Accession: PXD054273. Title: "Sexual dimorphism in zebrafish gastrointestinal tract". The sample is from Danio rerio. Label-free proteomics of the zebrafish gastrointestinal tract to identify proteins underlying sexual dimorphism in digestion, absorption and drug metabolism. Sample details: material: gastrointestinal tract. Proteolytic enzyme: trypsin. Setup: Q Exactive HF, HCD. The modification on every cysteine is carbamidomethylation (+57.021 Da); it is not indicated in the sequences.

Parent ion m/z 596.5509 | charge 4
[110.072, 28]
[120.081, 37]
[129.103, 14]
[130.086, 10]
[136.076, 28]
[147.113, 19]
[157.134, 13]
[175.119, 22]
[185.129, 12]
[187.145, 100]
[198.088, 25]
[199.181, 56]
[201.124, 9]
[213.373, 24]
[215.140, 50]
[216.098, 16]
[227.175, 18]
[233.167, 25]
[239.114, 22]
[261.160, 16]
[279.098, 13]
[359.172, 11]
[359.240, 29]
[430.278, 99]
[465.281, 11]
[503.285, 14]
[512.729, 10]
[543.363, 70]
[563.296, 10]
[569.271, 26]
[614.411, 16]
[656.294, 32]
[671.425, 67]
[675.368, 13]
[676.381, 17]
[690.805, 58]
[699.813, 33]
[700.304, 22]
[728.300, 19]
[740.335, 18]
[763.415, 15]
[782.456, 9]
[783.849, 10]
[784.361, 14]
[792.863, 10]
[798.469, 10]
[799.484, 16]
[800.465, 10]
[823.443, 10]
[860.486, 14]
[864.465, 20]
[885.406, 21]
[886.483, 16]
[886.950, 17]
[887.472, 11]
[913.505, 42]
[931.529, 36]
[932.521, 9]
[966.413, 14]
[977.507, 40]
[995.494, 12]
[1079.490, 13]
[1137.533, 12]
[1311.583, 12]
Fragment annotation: none
First choice: unknown
Neutral mass: 2382.174 Da